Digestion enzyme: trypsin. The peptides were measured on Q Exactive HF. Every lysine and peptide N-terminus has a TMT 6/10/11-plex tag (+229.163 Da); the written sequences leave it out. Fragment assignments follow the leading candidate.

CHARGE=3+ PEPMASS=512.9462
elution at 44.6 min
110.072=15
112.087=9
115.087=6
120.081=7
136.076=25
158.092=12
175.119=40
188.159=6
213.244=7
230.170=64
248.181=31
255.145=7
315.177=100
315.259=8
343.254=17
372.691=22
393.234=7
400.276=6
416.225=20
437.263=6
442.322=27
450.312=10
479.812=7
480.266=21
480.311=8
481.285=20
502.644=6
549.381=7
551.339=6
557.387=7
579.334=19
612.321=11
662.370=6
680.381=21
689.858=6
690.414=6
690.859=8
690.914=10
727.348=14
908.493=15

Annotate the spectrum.
175.119 y1 +R, 416.225 y4 +GPS, 315.177 y6++ +GR, 372.691 y7++ +D, 393.234 b1 +Y, 480.266 b2 +S, 579.334 b3 +V, 680.381 b4 +T, 908.493 b6 +LD, 158.092 y1-NH3, 612.321 y6-NH3, 727.348 y7-NH3, 662.370 b4-H2O, 551.339 a3, 112.087 imm. R-NH3, 136.076 imm. Y, 230.170 whole tag

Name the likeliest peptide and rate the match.
YSVTLDGRGPSR
Chance of being right: 0.99

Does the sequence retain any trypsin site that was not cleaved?
It contains 1, located after R8.